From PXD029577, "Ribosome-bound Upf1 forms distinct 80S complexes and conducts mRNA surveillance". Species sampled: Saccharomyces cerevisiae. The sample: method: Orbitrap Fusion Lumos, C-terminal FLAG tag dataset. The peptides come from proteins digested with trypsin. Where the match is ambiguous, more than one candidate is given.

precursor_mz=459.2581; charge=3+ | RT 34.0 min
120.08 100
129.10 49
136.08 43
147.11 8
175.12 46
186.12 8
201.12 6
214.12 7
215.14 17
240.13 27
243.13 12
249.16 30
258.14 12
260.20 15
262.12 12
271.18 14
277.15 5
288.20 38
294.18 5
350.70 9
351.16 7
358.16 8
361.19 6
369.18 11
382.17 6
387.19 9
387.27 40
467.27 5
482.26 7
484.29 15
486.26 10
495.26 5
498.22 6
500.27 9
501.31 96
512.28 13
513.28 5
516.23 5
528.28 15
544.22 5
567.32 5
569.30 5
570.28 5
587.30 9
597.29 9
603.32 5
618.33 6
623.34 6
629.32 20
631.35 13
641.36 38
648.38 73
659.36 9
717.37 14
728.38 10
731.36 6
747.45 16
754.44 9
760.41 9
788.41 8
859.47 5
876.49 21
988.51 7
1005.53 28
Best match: IEKEEVFNVIR
Reliability: almost certain
Could also be: -
Mods: none
Molecular formula: C62H102N16O19
Calculated monoisotopic mass: 1374.7507 Da
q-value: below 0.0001
Source protein: Stress response protein NST1 (NST1, P53935)
Order not fixed by the main ion series: I1-E2
Peak assignments:
120.08 100 imm(F)
129.10 49 unknown
136.08 43 unknown
147.11 8 unknown
175.12 46 y1
186.12 8 int. NV-CO
201.12 6 unknown
214.12 7 int. NV
215.14 17 a2
240.13 27 int. EK-H2O
243.13 12 b2
249.16 30 unknown
258.14 12 int. EK
260.20 15 unknown
262.12 12 int. FN
271.18 14 y2-NH3
277.15 5 unknown
288.20 38 y2
294.18 5 unknown
350.70 9 unknown
351.16 7 unknown
358.16 8 int. EEV
361.19 6 int. VFN
369.18 11 int. EKE-H2O
382.17 6 unknown
387.19 9 int. EKE
387.27 40 y3
467.27 5 unknown
482.26 7 b4-H2O
484.29 15 y4-NH3
486.26 10 int. KEEV
495.26 5 unknown
498.22 6 unknown
500.27 9 b4
501.31 96 y4
512.28 13 unknown
513.28 5 unknown
516.23 5 int. EKEE
528.28 15 unknown
544.22 5 unknown
567.32 5 y9²⁺
569.30 5 unknown
570.28 5 unknown
587.30 9 unknown
597.29 9 unknown
603.32 5 unknown
618.33 6 unknown
623.34 6 unknown
629.32 20 b5
631.35 13 y5-NH3
641.36 38 unknown
648.38 73 y5
659.36 9 unknown
717.37 14 unknown
728.38 10 b6
731.36 6 unknown
747.45 16 y6
754.44 9 unknown
760.41 9 unknown
788.41 8 unknown
859.47 5 y7-NH3
876.49 21 y7
988.51 7 y8-NH3
1005.53 28 y8